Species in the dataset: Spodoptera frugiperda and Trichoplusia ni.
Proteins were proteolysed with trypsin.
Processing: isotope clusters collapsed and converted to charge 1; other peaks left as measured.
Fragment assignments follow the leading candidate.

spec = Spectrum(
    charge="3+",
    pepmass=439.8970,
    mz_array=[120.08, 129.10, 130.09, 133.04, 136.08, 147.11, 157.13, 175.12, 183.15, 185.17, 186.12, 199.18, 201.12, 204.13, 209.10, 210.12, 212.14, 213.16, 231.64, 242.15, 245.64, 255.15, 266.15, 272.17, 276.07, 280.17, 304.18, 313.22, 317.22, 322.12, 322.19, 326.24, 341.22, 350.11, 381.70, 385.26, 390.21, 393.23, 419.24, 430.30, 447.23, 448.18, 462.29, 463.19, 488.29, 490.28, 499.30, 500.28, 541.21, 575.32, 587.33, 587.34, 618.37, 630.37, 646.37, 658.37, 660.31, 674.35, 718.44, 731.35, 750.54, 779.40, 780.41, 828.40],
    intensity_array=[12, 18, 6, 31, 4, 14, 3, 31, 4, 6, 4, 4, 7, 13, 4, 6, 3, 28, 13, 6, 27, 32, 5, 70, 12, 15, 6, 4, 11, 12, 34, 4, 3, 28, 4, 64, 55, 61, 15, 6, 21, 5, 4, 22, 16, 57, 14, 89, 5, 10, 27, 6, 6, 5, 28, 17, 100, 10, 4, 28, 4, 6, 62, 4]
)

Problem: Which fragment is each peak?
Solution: 175.12 (y1 +R), 272.17 (y2 +P), 385.26 (y3 +L), 500.28 (y4 +D), 660.31 (y5 +C[Carbamidomethyl]), 731.35 (y6 +A), 828.40 (y7 +P), 322.19 (b3 +ALH), 393.23 (b4 +A), 490.28 (b5 +P), 245.64 (b5(2+)), 587.33 (b6 +P), 658.37 (b7 +A), 255.15 (y2-NH3), 304.18 (b3-H2O), 157.13 (a2), 462.29 (a5), 209.10 (internal HA), 266.15 (internal APP), 276.07 (internal C[Carbamidomethyl]D), 419.24 (internal LHAP), 541.21 (internal PPAC[Carbamidomethyl]D), 133.04 (imm(C(cam)))

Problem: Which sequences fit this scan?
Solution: ALHAPPAC[Carbamidomethyl]DLPR (0.99)

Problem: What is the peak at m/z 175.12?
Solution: The signal at m/z 175.12 corresponds to y1, namely the last residue (R), charge 1+.

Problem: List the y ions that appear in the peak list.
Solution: y1, y2, y3, y4, y5, y6 and y7.